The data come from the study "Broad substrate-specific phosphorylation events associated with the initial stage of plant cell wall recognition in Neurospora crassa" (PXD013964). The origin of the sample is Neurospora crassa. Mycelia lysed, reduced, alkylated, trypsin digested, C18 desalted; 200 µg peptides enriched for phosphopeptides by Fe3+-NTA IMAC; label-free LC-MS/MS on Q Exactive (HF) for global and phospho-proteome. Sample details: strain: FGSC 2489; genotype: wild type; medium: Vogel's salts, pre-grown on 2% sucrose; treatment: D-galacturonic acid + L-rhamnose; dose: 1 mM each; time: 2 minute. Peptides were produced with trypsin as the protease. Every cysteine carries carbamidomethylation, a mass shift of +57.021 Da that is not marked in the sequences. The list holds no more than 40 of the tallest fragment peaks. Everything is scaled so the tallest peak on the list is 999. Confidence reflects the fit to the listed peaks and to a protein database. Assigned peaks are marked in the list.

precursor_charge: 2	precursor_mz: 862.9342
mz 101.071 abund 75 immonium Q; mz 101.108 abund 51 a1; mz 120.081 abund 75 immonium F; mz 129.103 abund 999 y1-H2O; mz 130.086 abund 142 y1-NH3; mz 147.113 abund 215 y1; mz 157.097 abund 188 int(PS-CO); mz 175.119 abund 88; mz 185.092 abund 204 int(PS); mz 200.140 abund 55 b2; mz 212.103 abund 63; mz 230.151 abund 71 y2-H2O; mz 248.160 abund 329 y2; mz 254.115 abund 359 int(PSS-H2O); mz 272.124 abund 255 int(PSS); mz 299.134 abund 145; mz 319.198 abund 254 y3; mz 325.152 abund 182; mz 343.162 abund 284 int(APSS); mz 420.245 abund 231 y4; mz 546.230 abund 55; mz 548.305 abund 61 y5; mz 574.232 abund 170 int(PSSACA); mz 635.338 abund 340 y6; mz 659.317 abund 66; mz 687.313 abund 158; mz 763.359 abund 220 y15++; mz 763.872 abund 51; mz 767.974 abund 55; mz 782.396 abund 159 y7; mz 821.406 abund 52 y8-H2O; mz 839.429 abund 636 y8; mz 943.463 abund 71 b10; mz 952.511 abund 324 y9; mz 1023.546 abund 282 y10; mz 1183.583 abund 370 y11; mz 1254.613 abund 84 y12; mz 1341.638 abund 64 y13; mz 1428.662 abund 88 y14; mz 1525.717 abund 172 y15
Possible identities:
1) KAPSSACALGFSQTATK [0.99]
Mass error: -1.4 ppm
Matched intensity: 89%
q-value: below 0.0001
Neutral mass: 1723.854 Da